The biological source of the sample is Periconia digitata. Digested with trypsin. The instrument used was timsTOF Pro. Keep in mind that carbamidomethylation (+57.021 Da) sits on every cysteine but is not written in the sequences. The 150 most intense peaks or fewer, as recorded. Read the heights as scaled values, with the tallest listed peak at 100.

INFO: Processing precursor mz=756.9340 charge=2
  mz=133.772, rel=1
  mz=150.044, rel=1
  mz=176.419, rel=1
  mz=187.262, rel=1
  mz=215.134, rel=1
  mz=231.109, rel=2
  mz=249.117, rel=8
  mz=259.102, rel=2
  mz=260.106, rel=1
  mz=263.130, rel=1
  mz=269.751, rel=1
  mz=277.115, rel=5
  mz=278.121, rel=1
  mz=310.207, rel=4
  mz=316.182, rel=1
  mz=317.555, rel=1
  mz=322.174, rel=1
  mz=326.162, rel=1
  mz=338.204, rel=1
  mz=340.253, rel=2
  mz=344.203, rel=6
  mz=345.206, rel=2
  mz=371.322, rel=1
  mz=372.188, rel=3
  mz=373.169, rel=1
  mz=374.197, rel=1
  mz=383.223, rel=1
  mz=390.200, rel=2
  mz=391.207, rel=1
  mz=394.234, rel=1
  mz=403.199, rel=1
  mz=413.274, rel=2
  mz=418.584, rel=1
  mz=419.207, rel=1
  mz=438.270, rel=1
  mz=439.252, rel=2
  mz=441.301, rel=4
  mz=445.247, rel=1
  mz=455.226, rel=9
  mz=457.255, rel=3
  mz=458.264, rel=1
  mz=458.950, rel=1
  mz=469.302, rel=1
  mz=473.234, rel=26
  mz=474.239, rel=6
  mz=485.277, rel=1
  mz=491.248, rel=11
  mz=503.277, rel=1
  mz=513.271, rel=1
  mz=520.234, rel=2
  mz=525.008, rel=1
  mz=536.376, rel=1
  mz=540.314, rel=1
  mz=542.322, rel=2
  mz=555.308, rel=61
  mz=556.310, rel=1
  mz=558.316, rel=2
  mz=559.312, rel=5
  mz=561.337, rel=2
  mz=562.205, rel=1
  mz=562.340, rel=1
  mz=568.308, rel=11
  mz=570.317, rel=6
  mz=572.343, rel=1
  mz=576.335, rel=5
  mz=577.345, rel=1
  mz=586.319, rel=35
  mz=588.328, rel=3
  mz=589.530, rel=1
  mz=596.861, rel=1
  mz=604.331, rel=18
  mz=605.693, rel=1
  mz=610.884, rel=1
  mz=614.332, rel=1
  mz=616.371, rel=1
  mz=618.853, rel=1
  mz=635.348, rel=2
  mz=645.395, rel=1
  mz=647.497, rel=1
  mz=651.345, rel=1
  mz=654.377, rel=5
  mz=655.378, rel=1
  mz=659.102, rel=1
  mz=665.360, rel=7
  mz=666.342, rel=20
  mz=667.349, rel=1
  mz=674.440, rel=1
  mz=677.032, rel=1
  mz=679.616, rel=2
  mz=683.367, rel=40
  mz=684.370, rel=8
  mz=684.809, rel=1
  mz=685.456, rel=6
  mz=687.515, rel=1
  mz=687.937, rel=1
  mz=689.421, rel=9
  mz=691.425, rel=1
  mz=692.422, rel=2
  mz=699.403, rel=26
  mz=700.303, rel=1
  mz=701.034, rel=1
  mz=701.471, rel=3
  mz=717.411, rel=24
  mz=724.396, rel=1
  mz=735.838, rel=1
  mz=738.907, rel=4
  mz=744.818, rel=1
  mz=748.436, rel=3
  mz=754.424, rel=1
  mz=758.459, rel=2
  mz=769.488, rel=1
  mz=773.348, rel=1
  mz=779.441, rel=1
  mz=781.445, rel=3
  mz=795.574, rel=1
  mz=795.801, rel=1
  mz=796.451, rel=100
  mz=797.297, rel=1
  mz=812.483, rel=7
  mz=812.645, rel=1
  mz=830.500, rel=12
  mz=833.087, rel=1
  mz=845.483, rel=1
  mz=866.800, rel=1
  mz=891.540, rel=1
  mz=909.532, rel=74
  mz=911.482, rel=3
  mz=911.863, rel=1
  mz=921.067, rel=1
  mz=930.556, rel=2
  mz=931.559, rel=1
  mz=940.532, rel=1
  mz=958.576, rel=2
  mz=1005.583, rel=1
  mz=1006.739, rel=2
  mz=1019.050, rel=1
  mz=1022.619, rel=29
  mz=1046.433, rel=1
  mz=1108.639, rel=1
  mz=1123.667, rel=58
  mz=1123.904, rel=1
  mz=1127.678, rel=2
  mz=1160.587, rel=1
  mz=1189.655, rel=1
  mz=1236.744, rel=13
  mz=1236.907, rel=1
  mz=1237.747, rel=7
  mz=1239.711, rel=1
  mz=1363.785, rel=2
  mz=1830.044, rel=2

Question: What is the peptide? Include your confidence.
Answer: EFITLLLQPDPVK
Posterior probability: 99%
Lower-ranked matches: none in contention

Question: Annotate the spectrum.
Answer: 249.117 [a_2], 259.102 [b_2-H2O], 260.106 [b_2-H2O iso1], 277.115 [b_2], 278.121 [b_2 iso1], 372.188 [b_3-H2O], 390.200 [b_3], 391.207 [b_3 iso1], 458.264 [y_4], 473.234 [b_4-H2O], 474.239 [b_4-H2O iso1], 491.248 [b_4], 555.308 [y_5], 556.310 [y_5 iso1], 576.335 [a_5], 586.319 [b_5-H2O], 604.331 [b_5], 665.360 [y_6-H2O], 666.342 [y_6-NH3], 667.349 [y_6-NH3 iso1], 683.367 [y_6], 684.370 [y_6 iso1], 689.421 [a_6], 692.422 [y_12++], 699.403 [b_6-H2O], 717.411 [b_6], 748.436 [p-NH3++], 796.451 [y_7], 812.483 [b_7-H2O], 830.500 [b_7], 891.540 [y_8-H2O], 909.532 [y_8], 940.532 [b_8-H2O], 1005.583 [y_9-NH3], 1022.619 [y_9], 1123.667 [y_10], 1236.744 [y_11], 1237.747 [y_11 iso1]

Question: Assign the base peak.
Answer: m/z 796.451 represents y_7, namely the last 7 residues (LQPDPVK), charge 1+.

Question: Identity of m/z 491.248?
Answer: At m/z 491.248: b_4, corresponding to the first 4 residues (EFIT), charge 1+.